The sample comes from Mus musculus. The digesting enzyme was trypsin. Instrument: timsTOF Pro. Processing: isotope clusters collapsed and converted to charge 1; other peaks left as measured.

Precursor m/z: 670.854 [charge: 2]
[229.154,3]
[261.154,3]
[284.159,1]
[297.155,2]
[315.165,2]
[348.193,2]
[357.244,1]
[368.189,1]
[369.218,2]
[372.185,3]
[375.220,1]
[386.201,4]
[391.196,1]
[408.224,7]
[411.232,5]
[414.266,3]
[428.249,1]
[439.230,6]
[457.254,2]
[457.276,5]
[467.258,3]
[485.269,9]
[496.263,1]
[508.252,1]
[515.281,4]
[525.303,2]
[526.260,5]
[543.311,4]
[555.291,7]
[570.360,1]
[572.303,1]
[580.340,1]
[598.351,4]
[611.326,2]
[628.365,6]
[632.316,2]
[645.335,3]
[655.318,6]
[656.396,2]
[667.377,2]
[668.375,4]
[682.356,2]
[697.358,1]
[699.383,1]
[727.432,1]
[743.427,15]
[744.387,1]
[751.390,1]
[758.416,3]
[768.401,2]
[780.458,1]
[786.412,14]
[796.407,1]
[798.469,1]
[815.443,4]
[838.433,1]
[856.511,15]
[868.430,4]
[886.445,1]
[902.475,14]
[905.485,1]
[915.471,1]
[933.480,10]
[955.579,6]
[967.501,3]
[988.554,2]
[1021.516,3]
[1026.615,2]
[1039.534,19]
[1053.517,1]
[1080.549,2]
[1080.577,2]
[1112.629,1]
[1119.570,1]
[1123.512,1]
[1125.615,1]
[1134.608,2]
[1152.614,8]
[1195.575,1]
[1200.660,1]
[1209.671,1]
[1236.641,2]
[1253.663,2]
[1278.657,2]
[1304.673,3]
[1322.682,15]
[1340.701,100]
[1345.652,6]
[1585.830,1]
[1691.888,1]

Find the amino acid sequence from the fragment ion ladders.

The precursor is at m/z 670.854, its charge is 2+, and its neutral mass is 1339.693 Da.

y ions: C-terminus first, starting mass water plus a proton (19.018):
y2 261.154: +242.136 = a gap that fits E + L/I, or K + N (order open)
y3 408.224: +147.070 = F
y4 555.291: +147.067 = F
y5 668.375: +113.084 = L/I
y6 815.443: +147.068 = F
y7 902.475: +87.032 = S
y8 1039.534: +137.059 = H
y9 1152.614: +113.080 = L/I
y10 1253.663: +101.049 = T
From the final y ion to the whole peptide (MH+): 87.04 = S

b-ion ladder, read starting at the N-terminus, from a single proton (1.007):
b? 439.230: +438.223 = a stretch of undetermined residues
b? 526.260: +87.030 = S
b? 786.412: +260.152 = a gap that fits F + L/I (order open)
b? 933.480: +147.068 = F
b? 1080.549: +147.069 = F
Mass difference, last b ion to MH+ minus H2O: 242.14 = a gap that fits E + L/I, or K + N (order open)

These steps get as far as STLHSFLFF<242.136>, leaving the gaps open. Leu and Ile weigh the same, so both are written L.

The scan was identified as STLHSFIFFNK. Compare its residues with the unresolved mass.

242.136 Da is NK, whose residues add up to 242.138.
Whole peptide: calculated 1339.692 Da, measured 1339.693.

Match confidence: 0.99
Fragment matches: 261.154 (y2); 284.159 (b3-H2O); 348.193 (internal SFI); 391.196 (y3-NH3); 408.224 (y3); 411.232 (a4); 439.230 (b4); 508.252 (b5-H2O); 526.260 (b5); 555.291 (y4); 655.318 (b6-H2O); 668.375 (y5); 758.416 (a7); 768.401 (b7-H2O); 786.412 (b7); 815.443 (y6); 902.475 (y7); 905.485 (a8); 915.471 (b8-H2O); 933.480 (b8); 1021.516 (y8-H2O); 1039.534 (y8); 1080.549 (b9); 1134.608 (y9-H2O); 1152.614 (y9); 1236.641 (y10-NH3); 1253.663 (y10); 1340.701 (prec)